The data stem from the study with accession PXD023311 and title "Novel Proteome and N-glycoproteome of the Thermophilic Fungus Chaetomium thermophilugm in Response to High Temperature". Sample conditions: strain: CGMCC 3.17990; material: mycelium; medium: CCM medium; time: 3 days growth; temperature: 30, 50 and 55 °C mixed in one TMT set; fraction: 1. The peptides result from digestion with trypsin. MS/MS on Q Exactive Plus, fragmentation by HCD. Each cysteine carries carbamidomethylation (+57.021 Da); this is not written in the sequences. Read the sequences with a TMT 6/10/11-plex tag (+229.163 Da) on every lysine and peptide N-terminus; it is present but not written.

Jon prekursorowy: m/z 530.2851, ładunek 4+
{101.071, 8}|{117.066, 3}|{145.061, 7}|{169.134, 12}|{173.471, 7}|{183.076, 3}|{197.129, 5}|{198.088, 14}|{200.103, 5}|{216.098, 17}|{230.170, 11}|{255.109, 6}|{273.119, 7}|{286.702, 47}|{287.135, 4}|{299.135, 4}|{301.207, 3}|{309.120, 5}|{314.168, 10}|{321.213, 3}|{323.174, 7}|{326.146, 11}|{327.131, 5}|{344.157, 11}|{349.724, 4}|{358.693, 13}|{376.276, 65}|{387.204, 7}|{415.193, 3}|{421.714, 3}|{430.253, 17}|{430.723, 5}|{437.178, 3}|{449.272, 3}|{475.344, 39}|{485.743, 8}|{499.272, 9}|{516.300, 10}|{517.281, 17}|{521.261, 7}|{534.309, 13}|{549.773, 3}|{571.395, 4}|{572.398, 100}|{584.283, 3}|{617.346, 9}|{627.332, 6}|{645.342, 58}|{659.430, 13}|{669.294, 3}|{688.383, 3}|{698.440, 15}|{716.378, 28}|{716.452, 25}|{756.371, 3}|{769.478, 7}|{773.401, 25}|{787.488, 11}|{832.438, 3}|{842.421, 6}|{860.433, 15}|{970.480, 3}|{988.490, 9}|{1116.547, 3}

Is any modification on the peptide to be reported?
None.

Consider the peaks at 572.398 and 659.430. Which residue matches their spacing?
The two peaks differ by 87.032; this matches serine (S), residue mass 87.032.

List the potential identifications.
AESQAGSQAGSQAGSPVK
Match probability: 99%
Could also be: -

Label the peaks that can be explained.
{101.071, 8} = imm(Q)|{117.066, 3} = internal-GS-CO|{145.061, 7} = internal-GS|{169.134, 12} = internal-PV-CO|{173.471, 7} = n/a|{183.076, 3} = n/a|{197.129, 5} = internal-PV|{198.088, 14} = internal-SQ-H2O|{200.103, 5} = internal-QA|{216.098, 17} = internal-SQ|{230.170, 11} = tag ion|{255.109, 6} = internal-GSQ-H2O|{273.119, 7} = internal-GSQ|{286.702, 47} = y3^2|{287.135, 4} = internal-SQA|{299.135, 4} = n/a|{301.207, 3} = b1|{309.120, 5} = n/a|{314.168, 10} = n/a|{321.213, 3} = y4-H2O^2|{323.174, 7} = n/a|{326.146, 11} = n/a|{327.131, 5} = n/a|{344.157, 11} = internal-SQAG|{349.724, 4} = y5-H2O^2|{358.693, 13} = n/a|{376.276, 65} = y1|{387.204, 7} = n/a|{415.193, 3} = n/a|{421.714, 3} = n/a|{430.253, 17} = b2|{430.723, 5} = n/a|{437.178, 3} = n/a|{449.272, 3} = y7-H2O^2|{475.344, 39} = y2|{485.743, 8} = n/a|{499.272, 9} = b3-H2O|{516.300, 10} = n/a|{517.281, 17} = b3|{521.261, 7} = n/a|{534.309, 13} = n/a|{549.773, 3} = n/a|{571.395, 4} = n/a|{572.398, 100} = y3|{584.283, 3} = n/a|{617.346, 9} = a4|{627.332, 6} = b4-H2O|{645.342, 58} = b4|{659.430, 13} = y4|{669.294, 3} = n/a|{688.383, 3} = a5|{698.440, 15} = y5-H2O|{716.378, 28} = b5|{716.452, 25} = y5|{756.371, 3} = b6-NH3|{769.478, 7} = y6-H2O|{773.401, 25} = b6|{787.488, 11} = y6|{832.438, 3} = a7|{842.421, 6} = b7-H2O|{860.433, 15} = b7|{970.480, 3} = b8-H2O|{988.490, 9} = b8|{1116.547, 3} = b10